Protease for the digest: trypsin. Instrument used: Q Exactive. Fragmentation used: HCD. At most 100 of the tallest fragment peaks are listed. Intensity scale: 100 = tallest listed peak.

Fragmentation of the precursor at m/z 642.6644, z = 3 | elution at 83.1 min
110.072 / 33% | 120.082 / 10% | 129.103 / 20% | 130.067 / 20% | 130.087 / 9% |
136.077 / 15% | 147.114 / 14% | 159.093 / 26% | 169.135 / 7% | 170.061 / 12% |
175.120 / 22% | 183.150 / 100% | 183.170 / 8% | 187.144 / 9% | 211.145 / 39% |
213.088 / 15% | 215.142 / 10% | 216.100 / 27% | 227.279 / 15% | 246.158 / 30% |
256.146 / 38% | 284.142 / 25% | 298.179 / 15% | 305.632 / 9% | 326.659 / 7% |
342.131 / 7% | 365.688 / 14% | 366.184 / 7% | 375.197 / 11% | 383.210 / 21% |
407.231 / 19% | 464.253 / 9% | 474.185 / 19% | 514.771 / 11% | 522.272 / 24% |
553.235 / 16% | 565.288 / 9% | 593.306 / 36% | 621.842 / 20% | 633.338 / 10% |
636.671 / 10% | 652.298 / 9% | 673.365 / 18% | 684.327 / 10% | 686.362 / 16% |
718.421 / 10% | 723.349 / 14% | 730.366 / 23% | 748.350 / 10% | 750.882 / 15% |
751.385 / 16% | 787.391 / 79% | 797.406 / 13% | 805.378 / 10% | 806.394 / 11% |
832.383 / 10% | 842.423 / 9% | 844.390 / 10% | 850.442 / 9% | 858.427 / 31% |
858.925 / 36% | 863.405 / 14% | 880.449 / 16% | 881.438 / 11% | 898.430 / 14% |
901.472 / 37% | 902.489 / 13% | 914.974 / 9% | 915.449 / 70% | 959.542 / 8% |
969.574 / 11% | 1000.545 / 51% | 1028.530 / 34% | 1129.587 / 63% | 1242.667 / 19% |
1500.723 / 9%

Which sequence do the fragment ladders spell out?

Since the precursor at m/z 642.6644 has charge 3+, its neutral mass is 1924.971 Da.

Here is the y series, read from the C-terminus and starting from water plus a proton (19.018):
y1 175.120: +156.102 = R
y2 246.158: +71.038 = A
y3 375.197: +129.039 = E
y4 522.272: +147.075 = F
y5 593.306: +71.034 = A
y6 730.366: +137.060 = H
y7 787.391: +57.025 = G
y8 915.449: +128.058 = Q
y9 1028.530: +113.081 = L/I
y10 1129.587: +101.057 = T
y11 1242.667: +113.080 = L/I
Taking the last y ion from MH+ leaves 683.31 = a gap (residues unknown)

b ladder as read from the N-terminus, with a proton (1.007) as the base:
b2 211.145: +210.138 = a gap that could be L/I + P
b3 298.179: +87.034 = S
b? 684.327: +386.148 = a gap (residues unknown)
b? 797.406: +113.079 = L/I

Result: <gap 210.138>S<gap 386.148>LTLQGHAFEAR, incomplete where a mass is shown. Read L as L or I.

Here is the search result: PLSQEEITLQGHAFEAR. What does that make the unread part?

The gap of 210.138 is PL, calculated 210.137.
The gap of 386.148 is QEE, calculated 386.144.
Its calculated mass is 1924.964 Da, and the precursor gives 1924.971.

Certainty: 99%
Assignments: 110.072 -> imm. H; 120.082 -> imm. F; 175.120 -> y_1; 183.150 -> a_2; 187.144 -> IT-CO internal; 211.145 -> b_2; 215.142 -> IT internal; 216.100 -> SQ internal; 246.158 -> y_2; 298.179 -> b_3; 365.688 -> y_6^2; 375.197 -> y_3; 474.185 -> SQEE internal; 514.771 -> y_9^2; 522.272 -> y_4; 565.288 -> y_10^2; 593.306 -> y_5; 621.842 -> y_11^2; 636.671 -> prec-H2O^3; 684.327 -> b_6; 686.362 -> y_12^2; 730.366 -> y_6; 750.882 -> y_13^2; 751.385 -> y_13^2+i; 787.391 -> y_7; 797.406 -> b_7; 806.394 -> y_14-NH3^2; 858.427 -> y_15^2; 858.925 -> y_15^2+i; 880.449 -> b_8-H2O; 881.438 -> b_8-NH3; 898.430 -> y_8-NH3; 914.974 -> y_16^2; 915.449 -> y_8; 1028.530 -> y_9; 1129.587 -> y_10; 1242.667 -> y_11